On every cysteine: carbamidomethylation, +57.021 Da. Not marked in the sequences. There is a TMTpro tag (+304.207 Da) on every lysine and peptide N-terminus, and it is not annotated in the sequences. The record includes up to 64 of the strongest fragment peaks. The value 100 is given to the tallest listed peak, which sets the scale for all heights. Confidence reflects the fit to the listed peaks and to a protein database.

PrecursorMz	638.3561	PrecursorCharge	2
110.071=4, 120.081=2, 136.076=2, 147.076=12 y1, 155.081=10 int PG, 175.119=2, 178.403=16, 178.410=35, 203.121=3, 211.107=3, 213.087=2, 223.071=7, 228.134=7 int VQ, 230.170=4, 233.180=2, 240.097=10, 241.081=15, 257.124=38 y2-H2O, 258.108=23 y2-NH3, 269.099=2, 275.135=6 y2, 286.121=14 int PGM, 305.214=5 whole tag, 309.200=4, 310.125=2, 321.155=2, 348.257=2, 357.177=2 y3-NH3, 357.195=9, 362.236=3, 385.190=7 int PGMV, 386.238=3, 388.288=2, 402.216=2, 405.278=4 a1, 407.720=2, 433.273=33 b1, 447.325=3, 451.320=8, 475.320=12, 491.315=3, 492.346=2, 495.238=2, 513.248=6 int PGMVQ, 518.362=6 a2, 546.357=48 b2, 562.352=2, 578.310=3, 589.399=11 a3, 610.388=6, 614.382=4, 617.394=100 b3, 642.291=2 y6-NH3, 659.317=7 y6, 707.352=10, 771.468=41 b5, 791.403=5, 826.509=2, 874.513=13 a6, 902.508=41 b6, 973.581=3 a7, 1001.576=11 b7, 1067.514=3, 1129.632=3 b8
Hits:
1) QLAPGMVQQ: confident
Monoisotopic mass: 1274.6977 Da; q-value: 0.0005; Protein: DnaJ homolog subfamily A member 2 (DNAJA2, O60884); Species: Homo sapiens; Precursor neutral mass: 1274.698 Da; Termini: one end was not made by the enzyme; Order not fixed by the main ion series: P4-G5

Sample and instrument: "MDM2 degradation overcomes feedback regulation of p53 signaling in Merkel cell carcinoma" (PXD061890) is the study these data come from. The sample was sourced from Homo sapiens. enzyme=trypsin. These are HCD spectra acquired on Orbitrap Fusion Lumos.